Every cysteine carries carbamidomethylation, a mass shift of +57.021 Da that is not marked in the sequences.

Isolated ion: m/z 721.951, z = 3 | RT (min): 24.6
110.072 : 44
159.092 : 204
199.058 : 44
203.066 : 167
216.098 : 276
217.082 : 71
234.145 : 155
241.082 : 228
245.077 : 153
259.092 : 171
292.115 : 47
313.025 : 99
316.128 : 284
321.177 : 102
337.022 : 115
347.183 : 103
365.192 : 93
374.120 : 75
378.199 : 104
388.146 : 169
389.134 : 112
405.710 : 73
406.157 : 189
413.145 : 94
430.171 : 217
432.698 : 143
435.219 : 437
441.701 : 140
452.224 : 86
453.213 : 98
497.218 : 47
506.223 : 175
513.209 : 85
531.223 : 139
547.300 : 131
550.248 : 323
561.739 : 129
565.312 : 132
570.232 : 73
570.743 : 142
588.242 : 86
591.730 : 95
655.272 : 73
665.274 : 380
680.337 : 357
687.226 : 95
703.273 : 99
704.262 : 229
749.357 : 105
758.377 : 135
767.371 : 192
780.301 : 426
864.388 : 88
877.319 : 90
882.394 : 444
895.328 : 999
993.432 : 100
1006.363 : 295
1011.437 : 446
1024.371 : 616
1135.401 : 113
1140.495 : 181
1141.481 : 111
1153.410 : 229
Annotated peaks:
  234.145 y(2)+
  321.177 y(3)+
  378.199 y(4)+
  435.219 y(5)+
  550.248 y(6)+
  665.274 y(7)+
  780.301 y(8)+
  895.328 y(9)+
  1024.371 y(10)+
  1153.410 y(11)+
  365.192 b(3)+
  452.224 b(4)+
  565.312 b(5)+
  680.337 b(6)+
  767.371 b(7)+
  882.394 b(8)+
  441.701 b(8)++
  1011.437 b(9)+
  506.223 b(9)++
  570.743 b(10)++
  877.319 y(9)-H2O+
  1006.363 y(10)-H2O+
  1135.401 y(11)-H2O+
  347.183 b(3)-H2O+
  547.300 b(5)-H2O+
  749.357 b(7)-H2O+
  864.388 b(8)-H2O+
  432.698 b(8)-H2O++
  993.432 b(9)-H2O+
  497.218 b(9)-H2O++
  561.739 b(10)-H2O++
  203.066 int(DS)
  217.082 int(DE-CO)
  241.082 int(EE-H2O)
  245.077 int(DE)
  259.092 int(EE)
  374.120 int(DEE)
  453.213 int(HSLD)
  110.072 immonium H
Putative peptide: (+42.01)-GKHSLDSDEEEDDDDGGSSK
Est. probability: 98%
Next best: none in contention
Mods: acetylation on the N-terminus; Intensity explained: 71%; Bond coverage: 16 of 19; Source protein: CD2 antigen cytoplasmic tail-binding protein 2 (CD2BP2, O95400); Taxon: Homo sapiens; Precursor neutral mass: 2162.831 Da; Residues whose order the peaks leave open: G1-H3, S19-K20

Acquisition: The sample is from Homo sapiens. Digestion protease: trypsin. Fragmentation was done with HCD.